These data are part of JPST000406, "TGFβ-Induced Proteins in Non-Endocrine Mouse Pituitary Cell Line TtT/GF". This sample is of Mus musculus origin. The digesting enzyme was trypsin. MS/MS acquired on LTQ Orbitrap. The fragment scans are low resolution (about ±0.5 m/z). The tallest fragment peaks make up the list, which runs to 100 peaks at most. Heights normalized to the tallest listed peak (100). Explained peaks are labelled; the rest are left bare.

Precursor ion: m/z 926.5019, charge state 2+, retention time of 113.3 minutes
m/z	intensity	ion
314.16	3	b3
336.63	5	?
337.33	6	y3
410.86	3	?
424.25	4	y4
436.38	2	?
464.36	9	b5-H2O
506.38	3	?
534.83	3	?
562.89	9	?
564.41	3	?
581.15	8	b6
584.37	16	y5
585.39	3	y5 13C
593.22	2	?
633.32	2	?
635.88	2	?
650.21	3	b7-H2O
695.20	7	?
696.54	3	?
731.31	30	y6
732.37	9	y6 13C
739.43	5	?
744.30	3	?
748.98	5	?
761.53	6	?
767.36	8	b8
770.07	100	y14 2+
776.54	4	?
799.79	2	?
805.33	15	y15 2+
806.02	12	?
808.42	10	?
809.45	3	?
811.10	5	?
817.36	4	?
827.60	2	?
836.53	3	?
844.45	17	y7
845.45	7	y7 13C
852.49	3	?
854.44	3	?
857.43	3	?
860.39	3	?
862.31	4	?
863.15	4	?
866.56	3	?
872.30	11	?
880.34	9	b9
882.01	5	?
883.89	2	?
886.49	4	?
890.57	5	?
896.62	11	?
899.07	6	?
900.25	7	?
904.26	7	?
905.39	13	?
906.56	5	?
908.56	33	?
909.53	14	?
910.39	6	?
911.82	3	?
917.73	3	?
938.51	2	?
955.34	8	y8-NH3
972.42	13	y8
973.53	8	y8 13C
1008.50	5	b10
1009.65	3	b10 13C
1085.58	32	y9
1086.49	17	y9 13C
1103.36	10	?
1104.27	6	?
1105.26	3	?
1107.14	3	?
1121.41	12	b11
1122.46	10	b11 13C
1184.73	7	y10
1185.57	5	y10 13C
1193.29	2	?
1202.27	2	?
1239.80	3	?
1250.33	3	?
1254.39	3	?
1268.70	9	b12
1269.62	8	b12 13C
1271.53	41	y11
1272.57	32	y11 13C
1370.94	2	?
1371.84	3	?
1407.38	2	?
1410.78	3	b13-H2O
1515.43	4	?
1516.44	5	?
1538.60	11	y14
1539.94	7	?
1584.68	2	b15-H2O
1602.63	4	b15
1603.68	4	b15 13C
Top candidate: ELAPAVSVLQLFC[Carbamidomethyl]SSPK[Label:13C(6)] (0.99)
Precursor error: -0.8 ppm; Share of listed intensity explained: 60%; Backbone bonds with an ion: 12 of 16; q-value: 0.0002; Order not shown by the fragments: E1-L2, P4-V6, P16-K17